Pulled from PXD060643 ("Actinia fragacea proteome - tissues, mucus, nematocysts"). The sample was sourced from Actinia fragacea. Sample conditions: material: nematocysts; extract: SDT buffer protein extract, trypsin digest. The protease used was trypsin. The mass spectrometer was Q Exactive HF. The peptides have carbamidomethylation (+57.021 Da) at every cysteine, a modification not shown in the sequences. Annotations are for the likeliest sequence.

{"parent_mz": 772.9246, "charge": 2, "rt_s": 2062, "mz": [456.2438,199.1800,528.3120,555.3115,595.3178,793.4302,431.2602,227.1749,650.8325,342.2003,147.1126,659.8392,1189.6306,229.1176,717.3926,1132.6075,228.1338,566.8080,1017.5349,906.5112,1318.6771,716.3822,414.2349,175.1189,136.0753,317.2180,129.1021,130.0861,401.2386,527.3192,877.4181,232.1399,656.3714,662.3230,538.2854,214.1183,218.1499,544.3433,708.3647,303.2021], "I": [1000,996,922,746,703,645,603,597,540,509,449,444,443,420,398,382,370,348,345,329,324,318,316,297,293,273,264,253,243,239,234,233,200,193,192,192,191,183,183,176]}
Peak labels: 129.10 = y1-H2O, 130.09 = y1-NH3, 147.11 = y1, 199.18 = a2, 227.17 = b2, 303.20 = y3, 414.23 = y4-NH3, 431.26 = y4, 528.31 = y5, 566.81 = y10²⁺, 595.32 = y11²⁺, 650.83 = y12-H2O²⁺, 656.37 = y6, 659.84 = y12²⁺, 716.38 = y13²⁺, 793.43 = y7, 906.51 = y8, 1017.53 = b9, 1132.61 = y10, 1189.63 = y11, 1318.68 = y12
Sequences that fit:
#1 LLEGPELHQPQGVK	very strong
Modifications: none | Monoisotopic mass: 1543.8358 Da | Error: -0.8 ppm | Matched intensity: 60% | Source protein: Multifunctional fusion protein (LOC116293545, A0A6P8HW32) | Residues: 170-183 | Neutral mass: 1543.835 Da